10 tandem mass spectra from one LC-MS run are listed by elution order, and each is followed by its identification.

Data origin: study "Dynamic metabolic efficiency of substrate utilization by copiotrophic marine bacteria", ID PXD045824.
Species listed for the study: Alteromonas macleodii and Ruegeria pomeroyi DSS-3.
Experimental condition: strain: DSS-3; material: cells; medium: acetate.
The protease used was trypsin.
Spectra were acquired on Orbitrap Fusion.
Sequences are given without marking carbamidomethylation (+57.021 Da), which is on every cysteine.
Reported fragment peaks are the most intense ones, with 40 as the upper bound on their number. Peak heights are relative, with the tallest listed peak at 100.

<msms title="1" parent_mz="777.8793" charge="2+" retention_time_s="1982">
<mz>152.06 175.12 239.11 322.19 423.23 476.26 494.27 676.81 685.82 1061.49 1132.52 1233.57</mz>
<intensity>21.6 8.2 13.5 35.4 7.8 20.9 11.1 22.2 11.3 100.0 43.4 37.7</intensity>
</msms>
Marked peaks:
y1: 175.12
y10: 1061.49
y11: 1132.52
y12: 1233.57
y13++: 685.82
b3: 322.19
b4: 423.23
b5: 494.27
y13-H2O++: 676.81
b5-H2O: 476.26
int HT: 239.11
Leading candidate: LAHTAPADQTASSER
Estimated probability: 90%
Monoisotopic mass: 1553.7434 Da
Matched intensity: 94%

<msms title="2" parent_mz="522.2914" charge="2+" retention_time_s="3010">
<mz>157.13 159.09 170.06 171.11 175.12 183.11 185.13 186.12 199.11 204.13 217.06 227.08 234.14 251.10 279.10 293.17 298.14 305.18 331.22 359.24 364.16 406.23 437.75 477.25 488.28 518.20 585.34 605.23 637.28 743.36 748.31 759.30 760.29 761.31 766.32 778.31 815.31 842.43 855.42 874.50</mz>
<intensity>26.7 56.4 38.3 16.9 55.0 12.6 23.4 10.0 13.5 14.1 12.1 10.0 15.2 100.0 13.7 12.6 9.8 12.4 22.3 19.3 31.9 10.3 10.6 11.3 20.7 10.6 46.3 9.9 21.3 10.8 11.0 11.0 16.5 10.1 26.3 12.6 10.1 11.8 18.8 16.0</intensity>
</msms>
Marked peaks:
y1: 175.12
y2: 331.22
b2: 185.13
y5-NH3: 743.36
y6-NH3: 842.43
a2: 157.13
immonium W: 159.09
Leading candidate: AIVWQDRR
Estimated probability: 90%
Monoisotopic mass: 1042.5672 Da
Matched intensity: 25%

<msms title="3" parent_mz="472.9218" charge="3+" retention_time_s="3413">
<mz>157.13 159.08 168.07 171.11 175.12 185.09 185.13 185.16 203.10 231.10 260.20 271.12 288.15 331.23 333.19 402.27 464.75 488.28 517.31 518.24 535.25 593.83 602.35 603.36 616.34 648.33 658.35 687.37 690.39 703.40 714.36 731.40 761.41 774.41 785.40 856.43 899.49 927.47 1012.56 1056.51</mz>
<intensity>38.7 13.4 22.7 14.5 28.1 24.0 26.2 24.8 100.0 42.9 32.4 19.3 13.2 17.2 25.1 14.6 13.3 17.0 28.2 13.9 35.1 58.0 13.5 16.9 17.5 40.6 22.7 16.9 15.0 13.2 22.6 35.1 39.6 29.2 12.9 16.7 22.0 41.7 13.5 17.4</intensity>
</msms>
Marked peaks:
y2: 260.20
y3: 331.23
y4: 402.27
y6: 602.35
y7: 703.40
y11++: 593.83
y12++: 658.35
b2: 231.10
b4: 518.24
b6: 714.36
b10-NH3++: 535.25
a2: 203.10
Leading candidate: TEMRPVTEAAAIK
Estimated probability: 99%
Monoisotopic mass: 1415.7442 Da
Matched intensity: 38%

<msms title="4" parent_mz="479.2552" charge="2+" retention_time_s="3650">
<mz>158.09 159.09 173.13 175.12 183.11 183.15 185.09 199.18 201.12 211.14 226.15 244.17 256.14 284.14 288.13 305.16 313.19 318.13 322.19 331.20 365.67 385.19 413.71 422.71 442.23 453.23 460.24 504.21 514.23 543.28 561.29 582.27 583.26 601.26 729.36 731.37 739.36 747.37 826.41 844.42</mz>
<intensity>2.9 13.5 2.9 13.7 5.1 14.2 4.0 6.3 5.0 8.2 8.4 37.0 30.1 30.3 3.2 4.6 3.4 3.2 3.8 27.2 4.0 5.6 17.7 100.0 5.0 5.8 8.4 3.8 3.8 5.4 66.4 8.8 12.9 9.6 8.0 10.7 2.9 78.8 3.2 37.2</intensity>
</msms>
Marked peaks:
y2: 244.17
y3: 331.20
y4: 460.24
y5: 561.29
y6: 747.37
y7: 844.42
y7++: 422.71
b2: 211.14
y2-H2O: 226.15
y3-H2O: 313.19
y4-H2O: 442.23
y5-H2O: 543.28
y6-H2O: 729.36
y6-NH3++: 365.67
y7-H2O: 826.41
y7-H2O++: 413.71
a2: 183.15
int SP: 185.09
int PW-CO: 256.14
int PW: 284.14
int WT: 288.13
int TES: 318.13
int PWT: 385.19
int WTES: 504.21
int PWTE: 514.23
int PWTES: 601.26
immonium W: 159.09
Leading candidate: IPWTESPK
Estimated probability: 99%
Monoisotopic mass: 956.4967 Da
Matched intensity: 86%

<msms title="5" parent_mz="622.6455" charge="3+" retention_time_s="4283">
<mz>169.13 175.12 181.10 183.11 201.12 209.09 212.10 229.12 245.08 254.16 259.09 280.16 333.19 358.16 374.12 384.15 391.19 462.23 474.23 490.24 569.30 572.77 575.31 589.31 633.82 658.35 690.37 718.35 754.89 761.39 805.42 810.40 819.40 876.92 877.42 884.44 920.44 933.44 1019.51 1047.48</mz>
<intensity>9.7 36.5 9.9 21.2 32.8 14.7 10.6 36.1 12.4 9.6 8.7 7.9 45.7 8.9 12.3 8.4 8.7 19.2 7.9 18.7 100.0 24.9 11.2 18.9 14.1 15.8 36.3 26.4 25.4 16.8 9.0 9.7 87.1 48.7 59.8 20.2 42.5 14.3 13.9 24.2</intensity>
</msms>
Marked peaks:
y1: 175.12
y3: 333.19
y6: 658.35
y8: 884.44
y10++: 569.30
y11++: 633.82
y12++: 690.37
y13++: 754.89
y14++: 819.40
y15++: 876.92
b2: 229.12
b3: 358.16
y14-H2O++: 810.40
a2: 201.12
int DE: 245.08
int PR: 254.16
int EE: 259.09
int DEE: 374.12
y15++ isotope: 877.42
Leading candidate: LDEELEPRPEPLDSAR
Estimated probability: 99%
Monoisotopic mass: 1864.9167 Da
Matched intensity: 65%
Probable co-eluting peptide: VPNGDWIATDR, charge 2, m/z 622.31; its peaks: y3 391.19, y4 462.23, y5 575.31, y6 761.39, y8 933.44, y9 1047.48

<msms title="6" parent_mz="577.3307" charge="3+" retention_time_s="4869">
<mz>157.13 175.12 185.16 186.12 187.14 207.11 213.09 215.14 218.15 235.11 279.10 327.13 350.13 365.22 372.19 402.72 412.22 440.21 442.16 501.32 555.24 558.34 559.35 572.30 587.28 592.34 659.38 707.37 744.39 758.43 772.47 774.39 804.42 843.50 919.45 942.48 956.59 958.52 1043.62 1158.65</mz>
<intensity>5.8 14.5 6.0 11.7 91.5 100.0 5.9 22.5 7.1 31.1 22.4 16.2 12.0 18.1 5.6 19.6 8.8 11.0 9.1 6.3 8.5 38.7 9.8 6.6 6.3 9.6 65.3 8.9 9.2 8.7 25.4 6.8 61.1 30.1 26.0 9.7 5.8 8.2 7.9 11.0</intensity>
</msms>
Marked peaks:
y1: 175.12
y5: 558.34
y6: 659.38
y7: 772.47
y8: 843.50
y9: 956.59
y10: 1043.62
y11: 1158.65
y15++: 758.43
b2: 215.14
b10: 958.52
a2: 187.14
int GK: 186.12
int AGKD: 372.19
Leading candidate: TITAGKDSIAITGNVLR
Estimated probability: 99%
Monoisotopic mass: 1728.9734 Da
Matched intensity: 44%

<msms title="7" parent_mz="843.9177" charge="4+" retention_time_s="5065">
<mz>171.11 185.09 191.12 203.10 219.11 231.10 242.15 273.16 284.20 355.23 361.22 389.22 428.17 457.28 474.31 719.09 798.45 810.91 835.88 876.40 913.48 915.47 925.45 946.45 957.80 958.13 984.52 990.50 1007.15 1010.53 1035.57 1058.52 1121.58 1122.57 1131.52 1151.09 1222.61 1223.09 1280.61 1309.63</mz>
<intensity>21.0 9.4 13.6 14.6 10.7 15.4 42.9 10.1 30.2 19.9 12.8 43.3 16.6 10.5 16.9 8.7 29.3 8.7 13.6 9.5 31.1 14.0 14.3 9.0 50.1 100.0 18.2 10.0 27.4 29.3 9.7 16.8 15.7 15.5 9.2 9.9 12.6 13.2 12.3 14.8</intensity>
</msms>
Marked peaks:
y8: 913.48
y9: 984.52
y10: 1121.58
y17++: 810.91
y21++: 1058.52
y23++: 1122.57
y25++: 1222.61
y28+++: 925.45
y29+++: 957.80
b2: 171.11
b3: 284.20
b4: 355.23
y19-H2O++: 915.47
int GIA: 242.15
int GIAF: 389.22
int PSQD: 428.17
Leading candidate: IGIAFPSQDAEGAHMNLSGGGVAAHAPNRDNAVK
Estimated probability: 90%
Monoisotopic mass: 3371.6429 Da
Matched intensity: 47%

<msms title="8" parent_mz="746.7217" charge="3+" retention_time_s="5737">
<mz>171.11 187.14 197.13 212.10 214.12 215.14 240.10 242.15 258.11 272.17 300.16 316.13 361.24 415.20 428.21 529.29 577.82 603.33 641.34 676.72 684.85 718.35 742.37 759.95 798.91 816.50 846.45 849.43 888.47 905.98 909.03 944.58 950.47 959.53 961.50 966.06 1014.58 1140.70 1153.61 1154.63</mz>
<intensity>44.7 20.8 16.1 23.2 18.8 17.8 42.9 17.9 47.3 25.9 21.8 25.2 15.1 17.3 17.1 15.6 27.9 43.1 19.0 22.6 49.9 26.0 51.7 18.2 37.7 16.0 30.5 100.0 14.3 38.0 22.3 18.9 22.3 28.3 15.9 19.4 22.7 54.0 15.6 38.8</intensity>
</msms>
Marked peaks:
y2: 272.17
y5: 603.33
y6: 718.35
y7: 846.45
y8: 959.53
y10: 1153.61
y12++: 641.34
y13++: 684.85
y14++: 742.37
y15++: 798.91
y16++: 849.43
y17++: 905.98
b2: 171.11
b3: 300.16
b4: 428.21
int IT-CO: 187.14
int IT-H2O: 197.13
int IT: 215.14
int EQ-H2O: 240.10
int QI: 242.15
int EQ: 258.11
Leading candidate: GIEQITLDSGAGHLKDSIMPR
Estimated probability: 99%
Monoisotopic mass: 2237.1474 Da
Matched intensity: 62%

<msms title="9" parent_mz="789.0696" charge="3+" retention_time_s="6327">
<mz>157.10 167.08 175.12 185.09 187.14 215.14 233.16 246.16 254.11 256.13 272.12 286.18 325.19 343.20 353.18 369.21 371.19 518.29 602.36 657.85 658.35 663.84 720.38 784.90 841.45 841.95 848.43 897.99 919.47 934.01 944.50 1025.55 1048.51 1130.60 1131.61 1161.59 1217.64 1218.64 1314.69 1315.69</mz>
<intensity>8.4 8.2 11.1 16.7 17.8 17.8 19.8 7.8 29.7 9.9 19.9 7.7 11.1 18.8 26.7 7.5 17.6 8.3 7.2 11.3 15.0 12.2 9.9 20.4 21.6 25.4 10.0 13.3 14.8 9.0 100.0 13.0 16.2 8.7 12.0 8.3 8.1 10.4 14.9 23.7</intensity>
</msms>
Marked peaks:
y1: 175.12
y2: 246.16
y12++: 663.84
y13++: 720.38
y14++: 784.90
y15++: 841.45
y16++: 897.99
y19++: 1025.55
y15++ isotope: 841.95
Leading candidate: EGEPSALIELPAAAVEREQEAR
Estimated probability: 90%
Monoisotopic mass: 2364.1921 Da
Matched intensity: 21%
Probable co-eluting peptide: LFPSSVPLTDELTR, charge 2, m/z 787.92; its peaks: y4 518.29, y8 944.50, y10 1130.60, y11 1217.64, y12 1314.69

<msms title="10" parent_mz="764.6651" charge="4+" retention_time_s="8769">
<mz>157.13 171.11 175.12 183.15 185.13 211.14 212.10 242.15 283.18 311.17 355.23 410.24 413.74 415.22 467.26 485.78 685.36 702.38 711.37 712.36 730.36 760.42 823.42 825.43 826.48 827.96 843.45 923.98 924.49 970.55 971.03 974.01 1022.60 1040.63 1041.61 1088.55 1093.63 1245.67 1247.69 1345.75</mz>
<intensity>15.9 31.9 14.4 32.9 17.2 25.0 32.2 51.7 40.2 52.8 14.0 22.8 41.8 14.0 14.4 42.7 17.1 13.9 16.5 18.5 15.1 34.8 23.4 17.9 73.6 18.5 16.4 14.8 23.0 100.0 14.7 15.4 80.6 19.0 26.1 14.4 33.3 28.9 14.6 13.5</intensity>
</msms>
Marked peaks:
y7: 760.42
y9: 970.55
y9++: 485.78
y17++: 827.96
b2: 185.13
b4: 415.22
b7: 730.36
b8: 843.45
b7-H2O: 712.36
b8-H2O: 825.43
a2: 157.13
int PGG: 212.10
int PGGV: 311.17
int PGGVV: 410.24
int PGGVVG: 467.26
Leading candidate: LAETLDSIVSQIMPGGVVGFAPLSEANVLK
Estimated probability: 90%
Monoisotopic mass: 3054.6311 Da
Matched intensity: 38%
Probable co-eluting peptide: VAALLSGDVDFIAPVPPTDLKR, charge 3, m/z 765.43; its peaks: b2 171.11, y1 175.12, b3 242.15, b4 355.23, y7 826.48, y9 1022.60, y10 1093.63